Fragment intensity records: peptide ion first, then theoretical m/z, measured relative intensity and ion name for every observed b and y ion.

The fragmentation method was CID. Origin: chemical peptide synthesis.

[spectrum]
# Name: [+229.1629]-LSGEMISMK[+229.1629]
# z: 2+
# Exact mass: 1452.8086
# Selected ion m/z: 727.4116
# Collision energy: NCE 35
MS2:
343.2543(0.37) (b1);376.2757(0.41) (y1);430.2863(0.22) (b2);487.3078(0.12) (b3)
507.3162(0.30) (y2);512.7721(0.01) (y7++);594.3483(1.00) (y3);616.3503(0.79) (b4)
707.4323(0.45) (y4);747.3909(0.66) (b5);838.4728(0.61) (y5);860.4749(0.66) (b6)
947.5070(0.30) (b7);967.5154(0.15) (y6);1024.5369(0.45) (y7);1078.5474(0.14) (b8)
1111.5688(0.99) (y8)

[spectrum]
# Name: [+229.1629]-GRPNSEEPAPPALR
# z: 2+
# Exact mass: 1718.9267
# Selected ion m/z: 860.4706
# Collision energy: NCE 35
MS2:
456.2929(0.02) (y4);553.3456(0.17) (y5);584.3014(0.05) (b9++);624.3828(0.05) (y6)
632.8278(0.07) (b10++);654.3885(0.07) (b4);681.3542(0.10) (b11++);717.3784(0.17) (y13++)
721.4355(1.00) (y7);741.4205(0.07) (b5);773.4148(0.17) (b13++);850.4781(0.29) (y8)
870.4631(0.31) (b6);979.5208(0.05) (y9);999.5057(0.67) (b7);1066.5527(0.05) (y10)
1167.5956(0.26) (b9);1264.6483(0.02) (b10);1277.6484(0.05) (y12);1432.7382(0.05) (b12)
1545.8223(0.21) (b13)

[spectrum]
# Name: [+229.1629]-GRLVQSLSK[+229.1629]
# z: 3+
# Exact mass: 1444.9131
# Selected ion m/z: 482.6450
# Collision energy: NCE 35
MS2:
222.1500(0.10) (b2++);278.6920(0.04) (b3++);287.1917(0.02) (b1);288.6996(0.02) (y3++)
328.2263(0.04) (b4++);376.2757(0.29) (y1);392.2556(0.19) (b5++);396.2448(0.04) (y5++)
435.7716(0.21) (b6++);443.2928(0.04) (b2);445.7791(0.06) (y6++);463.3078(1.00) (y2)
492.3136(0.08) (b7++);535.8296(0.08) (b8++);556.3768(0.02) (b3);576.3918(0.25) (y3)
655.4453(0.06) (b4);663.4238(0.31) (y4);783.5038(0.02) (b5);791.4824(0.06) (y5)
890.5508(0.02) (y6);983.6199(0.02) (b7);1003.6349(0.02) (y7)

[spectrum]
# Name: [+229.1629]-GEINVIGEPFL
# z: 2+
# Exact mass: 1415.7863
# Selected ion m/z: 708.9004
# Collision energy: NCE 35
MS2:
279.1703(0.03) (y2);376.2231(0.60) (y3);505.2657(0.02) (y4);529.3184(0.01) (b3)
562.2871(0.17) (y5);643.3613(0.18) (b4);675.3712(0.12) (y6);742.4297(0.16) (b5)
855.5137(0.32) (b6);912.5352(0.03) (b7);1041.5778(1.00) (b8)

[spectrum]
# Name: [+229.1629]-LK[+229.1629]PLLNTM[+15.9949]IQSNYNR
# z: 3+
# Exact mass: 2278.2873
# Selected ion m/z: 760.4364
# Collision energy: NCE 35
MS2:
350.7597(0.50) (b2++);455.8281(0.50) (b4++);512.3702(0.50) (b5++);569.3916(1.00) (b6++)
619.9155(1.00) (b7++);653.3002(0.75) (y5);693.4332(1.00) (b8++);700.5121(0.25) (b2)
749.9752(0.25) (b9++);781.3588(0.50) (y6);814.0045(0.50) (b10++);894.4428(0.50) (y7)
969.0275(0.25) (y14++)

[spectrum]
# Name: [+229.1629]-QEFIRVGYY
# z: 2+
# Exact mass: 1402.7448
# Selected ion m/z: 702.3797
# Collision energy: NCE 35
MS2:
329.1714(0.02) (y5++);345.1445(0.13) (y2);358.2288(0.41) (b1);402.1660(0.04) (y3)
452.2661(0.62) (b5++);459.2476(0.19) (y7++);487.2714(0.76) (b2);501.2344(0.15) (y4)
530.3110(0.41) (b7++);611.8427(0.72) (b8++);634.3398(0.68) (b3);657.3355(0.28) (y5)
747.4238(0.50) (b4);770.4196(0.21) (y6);903.5250(0.07) (b5);917.4880(1.00) (y7)
1002.5934(0.03) (b6);1046.5305(0.74) (y8);1059.6149(0.06) (b7);1222.6782(0.02) (b8)

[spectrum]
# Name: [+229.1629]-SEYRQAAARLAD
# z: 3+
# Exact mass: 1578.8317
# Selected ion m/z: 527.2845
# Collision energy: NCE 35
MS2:
317.2022(0.03) (b1);383.2083(0.16) (b4++);446.2448(0.41) (b2);447.2375(0.13) (b5++)
474.2671(0.26) (y4);482.7561(0.28) (b6++);486.2727(0.02) (y9++);545.3042(0.05) (y5)
553.7932(0.06) (b8++);567.8044(1.00) (y10++);609.3082(0.10) (b3);616.3413(0.08) (y6)
631.8438(0.02) (b9++);687.3784(0.09) (y7);688.3858(0.04) (b10++);723.9044(0.03) (b11++)
815.4370(0.06) (y8)

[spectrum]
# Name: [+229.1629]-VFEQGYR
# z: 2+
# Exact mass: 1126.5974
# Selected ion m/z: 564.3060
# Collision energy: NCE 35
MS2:
175.1190(0.13) (y1);329.2386(0.37) (b1);338.1823(0.02) (y2);395.2037(0.08) (y3)
476.3070(0.25) (b2);523.2623(0.95) (y4);605.3496(1.00) (b3);652.3049(0.11) (y5)
733.4082(0.30) (b4);790.4297(0.55) (b5);799.3734(0.83) (y6);953.4930(0.48) (b6)

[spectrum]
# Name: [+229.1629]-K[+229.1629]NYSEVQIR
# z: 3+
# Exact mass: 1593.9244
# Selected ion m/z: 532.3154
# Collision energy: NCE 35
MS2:
175.1190(0.10) (y1);288.2030(0.02) (y2);294.2177(0.06) (b1++);351.2392(0.12) (b2++)
416.2616(0.02) (y3);432.7708(0.18) (b3++);476.2868(0.13) (b4++);515.3300(0.20) (y4)
540.8081(0.40) (b5++);587.4281(0.02) (b1);590.3423(0.27) (b6++);644.3726(0.06) (y5)
654.3716(1.00) (b7++);710.9136(0.19) (b8++);731.4046(0.13) (y6);894.4680(0.05) (y7)
1008.5109(0.06) (y8);1080.6090(0.01) (b5);1179.6774(0.01) (b6)

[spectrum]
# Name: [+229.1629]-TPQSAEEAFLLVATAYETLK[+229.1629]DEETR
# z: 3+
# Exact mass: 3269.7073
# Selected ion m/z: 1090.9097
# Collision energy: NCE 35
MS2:
331.2179(0.08) (b1);405.2092(0.04) (y3);428.2707(0.04) (b2);503.7720(0.08) (y6++)
534.2518(0.34) (y4);556.3292(0.20) (b3);560.3140(0.06) (y7++);610.8378(0.05) (y8++)
643.3613(0.18) (b4);649.2787(0.11) (y5);675.3591(0.09) (y9++);714.3984(0.21) (b5)
756.8908(0.14) (y10++);792.4094(0.19) (y11++);843.4410(0.20) (b6);878.4517(0.20) (y13++)
927.9860(0.25) (y14++);972.4836(0.29) (b7);984.5280(0.15) (y15++);1006.5367(0.22) (y6)
1041.0701(0.31) (y16++);1043.5206(0.36) (b8);1114.6042(0.07) (y17++);1119.6207(0.02) (y7)
1150.1228(0.20) (y18++);1190.5891(0.16) (b9);1214.6440(0.26) (y19++);1220.6685(0.27) (y8)
1279.1654(0.07) (y20++);1303.6731(0.09) (b10);1311.7252(0.19) (b20++);1314.6840(0.09) (y21++)
1349.7109(0.15) (y9);1358.2000(0.20) (y22++);1369.2386(0.42) (b21++);1416.7572(0.16) (b11)
1422.2292(0.08) (y23++);1433.7600(0.14) (b22++);1470.7556(1.00) (y24++);1498.2812(0.26) (b23++)
1512.7743(0.27) (y10);1515.8257(0.19) (b12);1548.8051(0.31) (b24++);1583.8114(0.12) (y11)
1586.8628(0.08) (b13);1684.8591(0.22) (y12);1687.9104(0.05) (b14);1755.8962(0.26) (y13)
1854.9646(0.13) (y14);1922.0109(0.04) (b16);1968.0487(0.04) (y15)

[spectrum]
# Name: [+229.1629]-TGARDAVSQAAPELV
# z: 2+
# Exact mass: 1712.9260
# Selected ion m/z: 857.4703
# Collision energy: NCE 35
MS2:
331.2179(0.01) (b1);457.2657(0.24) (y4);459.2765(0.01) (b3);494.2747(0.01) (b8++)
528.3028(0.07) (y5);558.3040(0.14) (b9++);593.8225(0.25) (b10++);599.3399(0.02) (y6)
615.3776(0.07) (b4);629.3411(0.68) (b11++);677.8674(0.06) (b12++);730.4045(0.20) (b5)
742.3887(1.00) (b13++);798.9308(0.75) (b14++);801.4417(0.03) (b6);814.4305(0.01) (y8)
900.5101(0.12) (b7);984.5360(0.02) (y10);987.5421(0.03) (b8);1115.6007(0.08) (b9)
1186.6378(0.17) (b10);1257.6749(0.81) (b11);1383.7227(0.02) (y14);1483.7703(0.02) (b13)